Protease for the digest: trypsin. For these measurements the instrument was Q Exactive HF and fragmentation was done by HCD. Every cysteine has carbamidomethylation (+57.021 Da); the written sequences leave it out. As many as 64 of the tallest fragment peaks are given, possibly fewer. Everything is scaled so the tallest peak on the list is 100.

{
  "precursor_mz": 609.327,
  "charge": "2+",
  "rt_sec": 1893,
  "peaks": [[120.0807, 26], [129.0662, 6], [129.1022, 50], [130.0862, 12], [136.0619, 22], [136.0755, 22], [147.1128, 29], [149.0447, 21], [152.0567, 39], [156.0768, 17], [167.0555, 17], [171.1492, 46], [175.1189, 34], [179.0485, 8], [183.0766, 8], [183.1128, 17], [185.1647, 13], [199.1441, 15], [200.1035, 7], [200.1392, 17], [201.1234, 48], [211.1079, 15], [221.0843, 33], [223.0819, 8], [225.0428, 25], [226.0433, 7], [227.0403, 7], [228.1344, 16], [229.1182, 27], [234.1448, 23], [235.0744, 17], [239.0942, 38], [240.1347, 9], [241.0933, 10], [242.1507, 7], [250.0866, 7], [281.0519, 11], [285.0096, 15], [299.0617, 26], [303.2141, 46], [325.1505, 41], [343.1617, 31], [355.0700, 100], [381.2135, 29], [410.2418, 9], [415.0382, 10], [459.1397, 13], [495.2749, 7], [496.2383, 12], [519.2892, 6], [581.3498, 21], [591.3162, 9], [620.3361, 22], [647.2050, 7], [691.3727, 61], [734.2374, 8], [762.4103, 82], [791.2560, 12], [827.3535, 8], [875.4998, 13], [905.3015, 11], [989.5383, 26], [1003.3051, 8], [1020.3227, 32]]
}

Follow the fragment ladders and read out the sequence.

Since the precursor at m/z 609.327 has charge 2+, its neutral mass is 1216.639 Da.

In the y series, reading runs from the C-terminus and begins at water plus a proton (19.018):
y1 175.1189: +156.1011 = R
y2 303.2141: +128.0952 = K
y4 519.2892: +216.0751 = a gap that could be D + T, or E + S
y5 620.3361: +101.0469 = T
y6 691.3727: +71.0366 = A
y7 762.4103: +71.0376 = A
y8 875.4998: +113.0895 = L/I
y9 989.5383: +114.0385 = N
From: last y ion; to: whole peptide (MH+); difference: 228.11 = a gap that could be D + L/I, or E + V, or M + P

b-ion series, N-terminus onward, starting at 1.007 (a proton):
b2 229.1182: +228.1109 = a gap that could be D + L/I, or E + V, or M + P
b3 343.1617: +114.0435 = N

Partial sequence: [228.1109 Da]NLAAT[216.0751 Da]KR. L = Leu or Ile.

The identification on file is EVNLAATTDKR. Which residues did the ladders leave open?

Gap 228.1109 -> EV (228.111)
Gap 216.0751 -> TD (216.075)
Whole peptide: calculated 1216.641 Da, measured 1216.639.

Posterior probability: 99%
Annotated peaks: {"175.12": "y1 +R", "303.21": "y2 +K", "519.29": "y4 +TD", "620.34": "y5 +T", "691.37": "y6 +A", "762.41": "y7 +A", "875.50": "y8 +L", "989.54": "y9 +N", "495.27": "y9^2+", "229.12": "b2 +EV", "343.16": "b3 +N", "211.11": "b2-H2O", "325.15": "b3-H2O", "201.12": "a2"}